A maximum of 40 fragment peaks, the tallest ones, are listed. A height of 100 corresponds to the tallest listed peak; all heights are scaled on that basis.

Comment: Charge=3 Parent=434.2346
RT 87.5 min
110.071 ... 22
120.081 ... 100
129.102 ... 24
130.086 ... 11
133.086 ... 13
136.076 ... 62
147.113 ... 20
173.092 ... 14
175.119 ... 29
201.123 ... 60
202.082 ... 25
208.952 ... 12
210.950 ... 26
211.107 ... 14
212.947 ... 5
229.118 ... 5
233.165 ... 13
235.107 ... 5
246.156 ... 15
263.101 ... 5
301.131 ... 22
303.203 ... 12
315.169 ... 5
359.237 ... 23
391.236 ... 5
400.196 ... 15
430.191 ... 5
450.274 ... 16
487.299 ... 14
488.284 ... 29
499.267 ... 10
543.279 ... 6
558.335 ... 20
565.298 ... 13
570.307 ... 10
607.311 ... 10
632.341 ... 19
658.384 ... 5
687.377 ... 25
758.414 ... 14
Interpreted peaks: {"175.119": "y1", "201.123": "a2", "211.107": "b2-H2O", "229.118": "b2", "246.156": "y2", "315.169": "internal-ISN", "359.237": "y3", "430.191": "b4", "487.299": "y4", "543.279": "b5", "558.335": "y5", "687.377": "y6", "758.414": "y7"}
Rank 1: DISNLAEAQLAR
Posterior probability: 0.99
Calculated mass: 1299.6783 Da
Precursor error: +2.8 ppm
Cleavages seen: 9 of 11
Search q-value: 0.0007
Measured neutral mass: 1299.682 Da
Residues the ladder does not order: D1-I2, S3-N4

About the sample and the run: Digestion protease: trypsin. Note that the data were acquired on Q Exactive HF with HCD fragmentation.